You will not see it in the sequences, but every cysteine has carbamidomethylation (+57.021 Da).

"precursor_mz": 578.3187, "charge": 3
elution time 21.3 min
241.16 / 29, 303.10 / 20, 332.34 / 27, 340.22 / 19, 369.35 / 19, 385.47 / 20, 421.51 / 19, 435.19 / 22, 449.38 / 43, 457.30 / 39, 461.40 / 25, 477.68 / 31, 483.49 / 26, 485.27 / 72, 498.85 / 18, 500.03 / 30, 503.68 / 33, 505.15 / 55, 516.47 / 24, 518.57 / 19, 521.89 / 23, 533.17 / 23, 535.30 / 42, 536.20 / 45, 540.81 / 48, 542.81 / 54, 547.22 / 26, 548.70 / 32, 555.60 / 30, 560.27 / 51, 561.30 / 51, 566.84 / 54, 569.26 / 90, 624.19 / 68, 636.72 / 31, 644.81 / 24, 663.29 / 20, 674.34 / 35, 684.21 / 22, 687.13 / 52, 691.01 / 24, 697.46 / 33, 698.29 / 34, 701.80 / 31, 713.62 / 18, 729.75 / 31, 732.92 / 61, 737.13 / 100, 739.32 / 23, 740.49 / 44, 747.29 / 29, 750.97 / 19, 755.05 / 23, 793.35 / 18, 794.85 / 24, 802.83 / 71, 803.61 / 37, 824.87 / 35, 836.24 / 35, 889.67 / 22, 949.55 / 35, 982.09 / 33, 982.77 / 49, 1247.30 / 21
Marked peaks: 340.22 b3 | 369.35 y6++ | 449.38 b9++ | 498.85 b10++ | 555.60 b11++ | 569.26 y10++ | 624.19 y5 | 636.72 b12++ | 697.46 y13++ | 701.80 b13++ | 729.75 b14++ | 737.13 y6 | 802.83 y15++ | 836.24 y7
Best hit: KPNGAKPGFVIYEGQK
Posterior probability: 99%
Calculated monoisotopic mass: 1731.9308 Da | Precursor error: +2.0 ppm | Share of listed intensity explained: 27% | Cleavages seen: 9 of 15 | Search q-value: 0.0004 | Source protein: Rqc2 homolog RqcH (rqcH, A0A2T5IL44) | Organism: Trichococcus patagoniensis | Residues the ladder does not order: P2-N3, G4-K6, P7-F9, Q15-K16

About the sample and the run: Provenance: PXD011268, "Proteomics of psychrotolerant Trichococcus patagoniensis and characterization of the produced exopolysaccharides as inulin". Sample origin: Trichococcus patagoniensis. The sample: strain: DSM 18806T; material: cells; treatment: growth at 0 °C; extract: French press lysate, in-gel tryptic digest; fraction: gel slice b. The protease used was trypsin. The measurements used LTQ Orbitrap as the mass spectrometer and CID for fragmentation. The fragment scans are low resolution (about ±0.5 m/z).